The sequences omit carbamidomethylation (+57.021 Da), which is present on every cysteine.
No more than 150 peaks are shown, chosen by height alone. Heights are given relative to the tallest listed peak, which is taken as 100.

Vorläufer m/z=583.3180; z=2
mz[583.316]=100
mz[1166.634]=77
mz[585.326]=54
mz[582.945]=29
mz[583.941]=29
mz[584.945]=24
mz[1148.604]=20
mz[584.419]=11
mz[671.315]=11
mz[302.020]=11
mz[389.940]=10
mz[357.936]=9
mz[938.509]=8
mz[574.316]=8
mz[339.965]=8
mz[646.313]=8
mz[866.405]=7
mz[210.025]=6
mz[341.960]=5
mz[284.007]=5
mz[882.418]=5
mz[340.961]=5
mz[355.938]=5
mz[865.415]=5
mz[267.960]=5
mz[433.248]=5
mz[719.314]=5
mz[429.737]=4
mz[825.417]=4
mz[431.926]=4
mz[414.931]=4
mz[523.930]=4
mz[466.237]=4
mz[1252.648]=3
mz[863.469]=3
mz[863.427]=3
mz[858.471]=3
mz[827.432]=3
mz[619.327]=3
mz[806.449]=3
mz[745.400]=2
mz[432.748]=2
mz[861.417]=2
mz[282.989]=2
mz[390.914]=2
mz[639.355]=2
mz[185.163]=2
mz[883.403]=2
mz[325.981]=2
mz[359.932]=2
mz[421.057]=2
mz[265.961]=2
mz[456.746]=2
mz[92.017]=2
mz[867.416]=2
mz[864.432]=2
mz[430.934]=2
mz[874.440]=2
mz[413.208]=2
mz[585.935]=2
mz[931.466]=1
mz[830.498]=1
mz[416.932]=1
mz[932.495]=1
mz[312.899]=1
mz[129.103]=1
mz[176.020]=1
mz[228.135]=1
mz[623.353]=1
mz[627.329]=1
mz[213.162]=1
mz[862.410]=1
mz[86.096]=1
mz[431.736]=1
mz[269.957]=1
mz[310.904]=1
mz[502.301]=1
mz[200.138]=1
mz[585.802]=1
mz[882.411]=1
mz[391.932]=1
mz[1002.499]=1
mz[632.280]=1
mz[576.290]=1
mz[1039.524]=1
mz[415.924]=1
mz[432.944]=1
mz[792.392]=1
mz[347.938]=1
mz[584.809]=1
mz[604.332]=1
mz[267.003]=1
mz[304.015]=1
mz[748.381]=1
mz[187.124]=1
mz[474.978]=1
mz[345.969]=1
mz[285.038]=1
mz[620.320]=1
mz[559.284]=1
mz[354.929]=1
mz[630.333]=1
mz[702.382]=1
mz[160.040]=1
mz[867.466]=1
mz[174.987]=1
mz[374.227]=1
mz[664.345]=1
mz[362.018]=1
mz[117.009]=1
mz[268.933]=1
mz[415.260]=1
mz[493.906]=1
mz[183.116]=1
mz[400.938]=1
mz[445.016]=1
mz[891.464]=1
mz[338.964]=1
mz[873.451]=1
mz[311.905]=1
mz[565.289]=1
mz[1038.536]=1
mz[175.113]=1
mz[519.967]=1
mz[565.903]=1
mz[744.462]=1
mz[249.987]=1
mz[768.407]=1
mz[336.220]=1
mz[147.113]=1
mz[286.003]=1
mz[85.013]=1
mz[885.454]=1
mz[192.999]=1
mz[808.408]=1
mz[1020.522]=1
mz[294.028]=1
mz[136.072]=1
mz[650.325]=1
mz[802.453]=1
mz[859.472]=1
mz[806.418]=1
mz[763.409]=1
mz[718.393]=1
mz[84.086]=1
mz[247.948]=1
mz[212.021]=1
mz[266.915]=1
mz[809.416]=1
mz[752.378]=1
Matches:
* QVLGEHVQQK | 0.90
Elemental formula: C50H84N16O16
Calculated mass: 1164.6251 Da
Precursor mass error: -3.1 ppm
Cleavages seen: 8 of 9
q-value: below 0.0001
Neutral mass: 1164.621 Da
What each peak is:
86.096: imm. L/I
129.103: y1-H2O
147.113: y1
200.138: a2
228.135: b2
413.208: y7(2+)
502.301: y4
574.316: p-H2O(2+)
583.316: p(2+)
639.355: y5
664.345: b6
745.400: b7-H2O
763.409: b7
768.407: y6
808.408: y7-NH3
809.416: y7-NH3 iso1
825.417: y7
863.469: a8
873.451: b8-H2O
874.440: b8-NH3
891.464: b8
938.509: y8
1002.499: b9-NH3

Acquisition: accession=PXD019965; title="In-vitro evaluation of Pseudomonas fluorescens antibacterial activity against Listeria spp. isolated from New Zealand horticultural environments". The sample under study is from Pseudomonas fluorescens. Cultures grown 24 h in BHI broth, pelleted; whole-cell lysates urea-denatured, cysteines alkylated with iodoacetamide, trypsin digested; nanoLC-MS/MS on TripleTOF 6600 with information-dependent acquisition, ProteinPilot search against UniProt P. fluorescens. Sample conditions: material: cells; medium: BHI broth; time: 24 h growth; extract: whole-cell lysate, tryptic digest. Protease used: trypsin. The data come from TripleTOF 6600.